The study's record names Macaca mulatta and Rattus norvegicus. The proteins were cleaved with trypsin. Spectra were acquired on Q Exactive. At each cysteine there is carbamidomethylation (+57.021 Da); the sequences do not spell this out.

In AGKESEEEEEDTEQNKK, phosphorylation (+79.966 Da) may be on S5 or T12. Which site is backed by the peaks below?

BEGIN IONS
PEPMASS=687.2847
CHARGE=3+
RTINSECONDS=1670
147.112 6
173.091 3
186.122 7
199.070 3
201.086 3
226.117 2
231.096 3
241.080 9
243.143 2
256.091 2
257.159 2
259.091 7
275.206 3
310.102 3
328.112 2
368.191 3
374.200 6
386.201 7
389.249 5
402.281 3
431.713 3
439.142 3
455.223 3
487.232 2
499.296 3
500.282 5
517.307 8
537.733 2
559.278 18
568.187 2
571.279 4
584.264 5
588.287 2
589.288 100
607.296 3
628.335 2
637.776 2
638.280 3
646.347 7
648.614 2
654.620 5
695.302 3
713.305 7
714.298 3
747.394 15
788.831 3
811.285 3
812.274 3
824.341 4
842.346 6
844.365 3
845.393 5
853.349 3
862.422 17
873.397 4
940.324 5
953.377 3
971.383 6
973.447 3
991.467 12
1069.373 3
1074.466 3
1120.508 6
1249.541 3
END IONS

AGKES(+79.97)EEEEEDTEQNKK, modified at S5. Compatible with y6 at 747.394, y7 at 862.422 and y8 at 991.467: S5. Not compatible: T12.

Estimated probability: 0.99
Annotated peaks: y7 862.422 | y6 747.394 | y8 991.467 | internal EE-H2O 241.080 | y4 517.307 | internal EE 259.091 | internal GK 186.122 | y5 646.347 | b4 386.201 | b7-H3PO4 713.305 | b8-H3PO4 842.346 | y6^2 374.200 | b9-H3PO4 971.383 | y1 147.112 | y9 1120.508 | p-H3PO4^3 654.620 | y4-NH3 500.282 | b6-H3PO4 584.264 | y7-NH3 845.393 | y3 389.249 | b8 940.324 | y7^2 431.713 | y2 275.206 | b4-H2O 368.191 | b7 811.285 | y8-H2O 973.447 | internal TE 231.096 | b9 1069.373 | y4-H2O 499.296 | y14-H3PO4^2 853.349 | y10 1249.541 | b5-H3PO4 455.223 | y13-H3PO4^2 788.831 | internal NK 243.143 | b3 257.159 | y8-H2O^2 487.232 | y5-H2O 628.335